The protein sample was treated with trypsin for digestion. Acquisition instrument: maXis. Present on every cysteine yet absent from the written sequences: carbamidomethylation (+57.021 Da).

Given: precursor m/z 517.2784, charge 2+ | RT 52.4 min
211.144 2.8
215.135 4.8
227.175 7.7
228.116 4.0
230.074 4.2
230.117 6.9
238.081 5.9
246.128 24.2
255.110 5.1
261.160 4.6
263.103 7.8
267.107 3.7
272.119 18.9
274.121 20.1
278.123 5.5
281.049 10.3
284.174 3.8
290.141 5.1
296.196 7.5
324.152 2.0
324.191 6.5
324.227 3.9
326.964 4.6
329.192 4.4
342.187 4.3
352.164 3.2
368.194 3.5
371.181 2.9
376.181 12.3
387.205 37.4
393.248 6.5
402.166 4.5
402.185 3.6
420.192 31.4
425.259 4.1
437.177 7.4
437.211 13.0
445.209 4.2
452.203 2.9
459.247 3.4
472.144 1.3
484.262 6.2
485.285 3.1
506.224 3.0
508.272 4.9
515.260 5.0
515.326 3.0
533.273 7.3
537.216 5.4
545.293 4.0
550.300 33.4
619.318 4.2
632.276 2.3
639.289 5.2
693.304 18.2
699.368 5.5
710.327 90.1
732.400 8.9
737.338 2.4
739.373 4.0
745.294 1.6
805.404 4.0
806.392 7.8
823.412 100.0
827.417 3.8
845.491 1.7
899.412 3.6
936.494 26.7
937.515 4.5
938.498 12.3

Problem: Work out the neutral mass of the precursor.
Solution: It comes to 1032.542 Da, via (m/z − 1.00728) × 2.

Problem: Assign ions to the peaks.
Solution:
- y2, 290.14
- y3, 437.21
- y4, 550.30
- y5, 710.33
- y6, 823.41
- y7, 936.49
- b2, 211.14
- b3, 324.23
- b4, 484.26
- y3-NH3, 420.19
- y4-NH3, 533.27
- y5-NH3, 693.30
- y6-H2O, 805.40
- y6-NH3, 806.39
- parent-H2O 2+, 508.27
- int LL, 227.18
- int LC-CO, 246.13
- int IF, 261.16
- int FD, 263.10
- int LC, 274.12
- int LLC, 387.21

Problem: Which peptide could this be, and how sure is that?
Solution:
#1 PLLCIFDR - 99%

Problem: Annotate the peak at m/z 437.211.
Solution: m/z 437.211 is y3: the last 3 residues (FDR), charge 1+.

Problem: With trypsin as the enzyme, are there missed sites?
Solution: No, none.